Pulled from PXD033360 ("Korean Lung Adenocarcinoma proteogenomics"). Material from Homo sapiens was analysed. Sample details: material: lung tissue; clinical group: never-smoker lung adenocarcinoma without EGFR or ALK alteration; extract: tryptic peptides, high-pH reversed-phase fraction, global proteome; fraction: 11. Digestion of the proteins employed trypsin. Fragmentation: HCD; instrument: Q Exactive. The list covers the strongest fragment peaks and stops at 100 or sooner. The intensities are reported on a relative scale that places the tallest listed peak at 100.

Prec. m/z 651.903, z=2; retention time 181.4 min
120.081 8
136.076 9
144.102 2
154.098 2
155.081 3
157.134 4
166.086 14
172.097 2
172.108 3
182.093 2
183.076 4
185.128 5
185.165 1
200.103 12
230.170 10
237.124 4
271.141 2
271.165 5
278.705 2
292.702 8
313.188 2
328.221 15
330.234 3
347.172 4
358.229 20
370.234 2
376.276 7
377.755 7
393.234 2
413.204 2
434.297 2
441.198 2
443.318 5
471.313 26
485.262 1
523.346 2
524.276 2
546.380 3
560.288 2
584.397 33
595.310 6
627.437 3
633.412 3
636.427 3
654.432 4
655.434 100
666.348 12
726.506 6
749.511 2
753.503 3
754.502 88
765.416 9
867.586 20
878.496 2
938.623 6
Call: [+229.1629]-QIIAVLAQAF (confident)
Modified residues: a TMT 6/10/11-plex tag on the N-terminus | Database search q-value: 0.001 | Organism: Homo sapiens | Neutral mass: 1301.791 Da | Order not shown by the fragments: none
Explained peaks: immonium F at 120.081 | IA-CO internal at 157.134 | y1 at 166.086 | AQ-CO internal at 172.108 | IA internal at 185.128 | AQ internal at 200.103 | cleaved tag at 230.170 | y2 at 237.124 | AQA internal at 271.141 | LAQ internal at 313.188 | a1 at 330.234 | y3-H2O at 347.172 | b1 at 358.229 | a2 at 443.318 | b2 at 471.313 | b3 at 584.397 | a4 at 627.437 | b4 at 655.434 | a5 at 726.506 | b5 at 754.502 | b6 at 867.586 | b7 at 938.623